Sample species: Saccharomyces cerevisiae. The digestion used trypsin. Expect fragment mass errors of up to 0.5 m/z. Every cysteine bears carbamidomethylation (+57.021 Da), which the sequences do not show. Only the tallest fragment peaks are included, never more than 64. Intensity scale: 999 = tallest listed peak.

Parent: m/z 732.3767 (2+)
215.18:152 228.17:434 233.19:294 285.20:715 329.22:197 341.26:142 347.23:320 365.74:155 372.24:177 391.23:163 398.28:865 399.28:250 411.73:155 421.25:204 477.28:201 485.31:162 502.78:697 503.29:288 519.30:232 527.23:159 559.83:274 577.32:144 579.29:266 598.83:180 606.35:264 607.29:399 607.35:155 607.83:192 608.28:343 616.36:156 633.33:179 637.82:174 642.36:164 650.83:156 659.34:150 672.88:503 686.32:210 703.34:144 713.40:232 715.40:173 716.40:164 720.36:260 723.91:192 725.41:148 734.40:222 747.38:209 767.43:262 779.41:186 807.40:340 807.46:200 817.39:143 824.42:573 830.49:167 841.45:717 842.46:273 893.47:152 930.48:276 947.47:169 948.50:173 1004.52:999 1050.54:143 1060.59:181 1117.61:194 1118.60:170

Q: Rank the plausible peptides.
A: NGLLSNNQYINLT
Match confidence: 99%

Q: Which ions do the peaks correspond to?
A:
y2-H2O 215.18
y2 233.19
b3 285.20
y3-H2O 329.22
y3 347.23
b4 398.28
b4 iso1 399.28
b5 485.31
y5-NH3 606.35
b7 713.40
y6-NH3 734.40
b8-NH3 824.42
b8 841.45
b8 iso1 842.46
b9 1004.52
b10 1117.61
b10 iso1 1118.60

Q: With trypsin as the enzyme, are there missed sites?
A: No site was missed.

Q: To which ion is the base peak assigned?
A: That peak, m/z 1004.52, is b9: the first 9 residues (NGLLSNNQY), charge 1+.